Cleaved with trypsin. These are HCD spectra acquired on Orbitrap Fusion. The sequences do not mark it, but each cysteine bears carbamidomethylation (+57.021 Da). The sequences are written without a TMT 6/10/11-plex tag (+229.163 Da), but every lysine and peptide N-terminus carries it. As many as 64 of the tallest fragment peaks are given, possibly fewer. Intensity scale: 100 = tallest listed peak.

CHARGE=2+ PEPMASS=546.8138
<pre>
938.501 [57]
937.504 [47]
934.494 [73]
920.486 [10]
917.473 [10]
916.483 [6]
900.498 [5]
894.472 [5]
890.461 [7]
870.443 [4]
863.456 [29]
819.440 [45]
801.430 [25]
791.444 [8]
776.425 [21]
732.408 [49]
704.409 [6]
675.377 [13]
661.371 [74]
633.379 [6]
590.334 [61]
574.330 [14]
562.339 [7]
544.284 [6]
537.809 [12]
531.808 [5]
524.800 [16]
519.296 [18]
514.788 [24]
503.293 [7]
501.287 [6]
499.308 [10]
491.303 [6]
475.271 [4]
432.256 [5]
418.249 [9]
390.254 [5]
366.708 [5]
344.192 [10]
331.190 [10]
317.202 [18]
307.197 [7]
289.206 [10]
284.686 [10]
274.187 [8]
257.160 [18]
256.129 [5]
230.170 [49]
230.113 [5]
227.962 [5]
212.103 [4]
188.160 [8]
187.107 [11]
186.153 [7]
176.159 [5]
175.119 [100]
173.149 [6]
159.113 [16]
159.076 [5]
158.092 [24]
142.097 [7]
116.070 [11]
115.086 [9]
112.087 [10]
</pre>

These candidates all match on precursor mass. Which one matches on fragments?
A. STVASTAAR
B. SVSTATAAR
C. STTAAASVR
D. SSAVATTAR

Candidate C: STTAAASVR.

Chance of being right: 99%
Fragment annotation: 175.119 = y_1 +R | 274.187 = y_2 +V | 432.256 = y_4 +AS | 503.293 = y_5 +A | 574.330 = y_6 +A | 675.377 = y_7 +T | 776.425 = y_8 +T | 317.202 = b_1 +S | 418.249 = b_2 +T | 519.296 = b_3 +T | 590.334 = b_4 +A | 661.371 = b_5 +A | 732.408 = b_6 +A | 819.440 = b_7 +S | 158.092 = y_1-NH3 | 257.160 = y_2-NH3 | 344.192 = y_3-NH3 | 501.287 = b_3-H2O | 801.430 = b_7-H2O | 900.498 = b_8-H2O | 289.206 = a_1 | 390.254 = a_2 | 491.303 = a_3 | 562.339 = a_4 | 633.379 = a_5 | 704.409 = a_6 | 791.444 = a_7 | 537.809 = parent-H2O^2+ | 159.076 = int AS | 159.113 = int SV-CO | 187.107 = int SV | 212.103 = int AAS-H2O | 230.113 = int AAS | 112.087 = immonium R-NH3 | 230.170 = whole tag